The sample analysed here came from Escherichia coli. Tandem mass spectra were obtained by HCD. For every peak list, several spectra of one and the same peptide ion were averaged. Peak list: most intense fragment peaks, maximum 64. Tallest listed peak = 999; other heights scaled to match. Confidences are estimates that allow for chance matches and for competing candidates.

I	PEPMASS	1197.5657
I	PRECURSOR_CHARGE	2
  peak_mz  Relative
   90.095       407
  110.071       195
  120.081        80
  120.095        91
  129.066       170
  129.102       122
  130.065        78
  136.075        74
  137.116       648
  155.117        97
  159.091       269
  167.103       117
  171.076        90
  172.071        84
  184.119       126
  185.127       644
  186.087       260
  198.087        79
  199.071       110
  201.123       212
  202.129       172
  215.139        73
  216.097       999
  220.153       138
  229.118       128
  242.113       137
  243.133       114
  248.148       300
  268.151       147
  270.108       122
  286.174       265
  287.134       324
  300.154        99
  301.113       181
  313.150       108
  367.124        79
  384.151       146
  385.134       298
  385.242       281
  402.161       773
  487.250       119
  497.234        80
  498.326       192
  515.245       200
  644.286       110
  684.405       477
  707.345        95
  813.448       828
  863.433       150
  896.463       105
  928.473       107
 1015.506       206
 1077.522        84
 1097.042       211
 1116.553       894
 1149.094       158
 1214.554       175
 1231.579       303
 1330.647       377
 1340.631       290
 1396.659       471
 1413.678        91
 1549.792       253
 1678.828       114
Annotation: imm W at 159.09 | b2-H2O at 198.09 | b2-NH3 at 199.07 | b2 at 216.10 | b3-NH3 at 270.11 | b3 at 287.13 | int(ADL) at 300.15 | int(NAD) at 301.11 | b4-H2O at 384.15 | b4-NH3 at 385.13 | b4 at 402.16 | a5 at 487.25 | b5-H2O at 497.23 | b5 at 515.25 | b6 at 644.29
Possible peptides:
  TNADLEK[Carbamidomethyl]M[Carbamidomethyl]VDTSDEWIVTR[Carbamidomethyl]: moderate, 70%
  TNADLEKM[Carbamidomethyl]VD[Carbamidomethyl]TSDEWIVTR[Carbamidomethyl]: very low, 10%
  something else: very low, 20%
The site of the modification is ambiguous.
Protein: Beta-ketoacyl-[acyl-carrier-protein] synthase III (fabH, P0A6R0) | Taxon: Escherichia coli